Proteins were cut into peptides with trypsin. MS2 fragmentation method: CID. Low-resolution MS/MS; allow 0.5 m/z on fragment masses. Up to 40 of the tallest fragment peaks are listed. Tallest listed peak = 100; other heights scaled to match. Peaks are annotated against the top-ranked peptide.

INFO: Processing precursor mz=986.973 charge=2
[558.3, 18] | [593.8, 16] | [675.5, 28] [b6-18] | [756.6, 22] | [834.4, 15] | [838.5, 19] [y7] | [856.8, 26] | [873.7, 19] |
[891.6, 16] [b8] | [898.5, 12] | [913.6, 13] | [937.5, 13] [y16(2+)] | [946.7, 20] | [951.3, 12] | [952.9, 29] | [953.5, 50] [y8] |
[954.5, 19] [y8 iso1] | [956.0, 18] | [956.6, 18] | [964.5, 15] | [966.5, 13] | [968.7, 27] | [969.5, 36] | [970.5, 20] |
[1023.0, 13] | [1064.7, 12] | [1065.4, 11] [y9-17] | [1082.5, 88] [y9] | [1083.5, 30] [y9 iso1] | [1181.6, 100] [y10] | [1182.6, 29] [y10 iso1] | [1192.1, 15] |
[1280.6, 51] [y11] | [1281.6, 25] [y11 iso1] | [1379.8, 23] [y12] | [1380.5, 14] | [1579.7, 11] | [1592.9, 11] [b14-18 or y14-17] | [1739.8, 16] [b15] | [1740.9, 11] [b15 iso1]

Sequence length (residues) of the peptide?
Peptide length = 17 residues.

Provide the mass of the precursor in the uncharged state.
1971.931 Da; that is (m/z − 1.00728) times 2.

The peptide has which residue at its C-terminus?
K, that is, lysine.

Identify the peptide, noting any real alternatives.
VYTTEVVVEDQEFAESK, probability 0.99